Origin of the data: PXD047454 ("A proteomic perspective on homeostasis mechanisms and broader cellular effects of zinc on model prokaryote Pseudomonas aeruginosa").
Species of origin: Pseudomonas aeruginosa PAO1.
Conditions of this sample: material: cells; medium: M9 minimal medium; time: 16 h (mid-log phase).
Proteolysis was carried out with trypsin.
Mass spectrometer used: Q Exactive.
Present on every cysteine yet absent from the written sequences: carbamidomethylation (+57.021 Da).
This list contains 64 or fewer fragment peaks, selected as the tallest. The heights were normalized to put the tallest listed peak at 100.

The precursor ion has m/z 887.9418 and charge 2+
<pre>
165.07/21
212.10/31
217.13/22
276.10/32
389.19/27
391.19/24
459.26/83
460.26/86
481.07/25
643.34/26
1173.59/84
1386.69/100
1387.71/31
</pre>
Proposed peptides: {"M[Oxidation]QLNVNGAQAIEVSER": "90%"}
Modified residues: oxidation on M1; Error: +0.6 ppm; Explained intensity: 50%; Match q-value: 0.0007; Protein: Large ribosomal subunit protein uL4 (rplD, Q9HWD6); Residues: 1-16; Measured neutral mass: 1773.869 Da
Labelled peaks: b2-CH4SO 212.10, b2 276.10, b3 389.19, y3 391.19, y11 1173.59, y13 1386.69